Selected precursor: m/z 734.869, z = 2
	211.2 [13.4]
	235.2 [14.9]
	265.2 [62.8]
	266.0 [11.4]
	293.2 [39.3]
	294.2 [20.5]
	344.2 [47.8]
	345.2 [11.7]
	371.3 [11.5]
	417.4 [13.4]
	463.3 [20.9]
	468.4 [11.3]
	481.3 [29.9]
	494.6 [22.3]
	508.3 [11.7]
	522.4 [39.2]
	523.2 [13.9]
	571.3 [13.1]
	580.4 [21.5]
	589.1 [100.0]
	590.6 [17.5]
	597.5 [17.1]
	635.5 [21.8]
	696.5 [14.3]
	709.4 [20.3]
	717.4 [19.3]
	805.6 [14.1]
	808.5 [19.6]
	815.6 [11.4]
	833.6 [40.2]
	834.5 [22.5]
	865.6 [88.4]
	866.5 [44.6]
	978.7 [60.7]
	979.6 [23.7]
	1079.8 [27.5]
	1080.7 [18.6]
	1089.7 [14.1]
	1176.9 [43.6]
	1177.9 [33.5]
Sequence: YEPTIGVEVHPLD (almost certain, 99%)
Mods: none; Formula: C67H101N15O22; Theoretical neutral mass: 1467.7246 Da; Intensity explained: 64%
Fragment annotation:
ion	m/z
y3	344.2
y4	481.3
y5	580.4
y6	709.4
y7	808.5
y8	865.6
y9	978.7
y10	1079.8
y11	1176.9
y11^2	589.1
b2	293.2
a2	265.2
a4 or y4-H2O	463.3
y8 13C	866.5
y9 13C	979.6
y10 13C	1080.7
y11 13C	1177.9

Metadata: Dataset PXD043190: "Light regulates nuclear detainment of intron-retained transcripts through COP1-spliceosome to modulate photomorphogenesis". Sample: Arabidopsis thaliana. Experimental condition: genotype: DCS4 overexpression (Flag tag); treatment: immunoprecipitation bait DCS4 (Flag tag). Protein cleavage by trypsin. Spectra were recorded on Orbitrap Fusion using HCD fragmentation. Fragment masses are of low resolution, good to about 0.5 m/z.